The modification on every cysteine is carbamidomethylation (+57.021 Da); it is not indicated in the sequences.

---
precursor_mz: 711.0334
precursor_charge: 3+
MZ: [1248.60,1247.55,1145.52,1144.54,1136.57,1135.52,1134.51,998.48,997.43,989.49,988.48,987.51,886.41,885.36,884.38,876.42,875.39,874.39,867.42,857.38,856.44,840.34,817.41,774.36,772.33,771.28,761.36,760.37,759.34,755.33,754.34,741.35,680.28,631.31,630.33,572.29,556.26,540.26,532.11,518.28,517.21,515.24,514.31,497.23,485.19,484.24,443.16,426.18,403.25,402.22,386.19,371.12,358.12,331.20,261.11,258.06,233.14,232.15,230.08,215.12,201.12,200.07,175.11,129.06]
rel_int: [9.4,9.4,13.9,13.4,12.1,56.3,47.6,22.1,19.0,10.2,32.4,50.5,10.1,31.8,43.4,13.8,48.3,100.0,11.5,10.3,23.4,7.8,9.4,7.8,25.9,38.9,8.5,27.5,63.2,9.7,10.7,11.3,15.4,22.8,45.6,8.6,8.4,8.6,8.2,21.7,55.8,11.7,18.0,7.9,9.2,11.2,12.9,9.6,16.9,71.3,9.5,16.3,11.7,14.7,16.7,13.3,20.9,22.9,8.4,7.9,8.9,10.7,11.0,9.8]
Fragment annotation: 175.11 = y1; 232.15 = y2; 331.20 = y3; 402.22 = y4; 517.21 = y5; 630.33 = y6; 759.34 = y7; 874.39 = y8; 987.51 = y9; 1134.51 = y10; 1247.55 = y11; 200.07 = b2; 443.16 = b4; 514.31 = b5; 771.28 = b7; 386.19 = b7^2+; 884.38 = b8; 997.43 = b9; 1144.54 = b10; 215.12 = y2-NH3; 741.35 = y7-H2O; 426.18 = b4-NH3; 497.23 = b5-NH3; 754.34 = b7-NH3; 867.42 = b8-NH3; 403.25 = y4 13C; 518.28 = y5 13C; 631.31 = y6 13C; 760.37 = y7 13C; 875.39 = y8 13C; 988.48 = y9 13C
Match: AKENAPCIIFIDEIDAVGR, 0.99
Modified residues: only the fixed ones
Elemental formula: C93H151N25O30S
Intensity explained: 65%
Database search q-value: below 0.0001
Source protein: ATP-dependent zinc metalloprotease FtsH (ftsH, Q10ZF7)
Observed mass: 2130.078 Da
Order taken from the database: A1-K2, E3-N4, P6-C7

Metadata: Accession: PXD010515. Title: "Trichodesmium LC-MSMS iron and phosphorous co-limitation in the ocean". The sample derives from Trichodesmium erythraeum IMS101. Conditions of this sample: strain: IMS101. Digestion enzyme: trypsin. The experiment used Orbitrap Fusion as its mass spectrometer. MS2 resolution: low (0.5 m/z tolerance).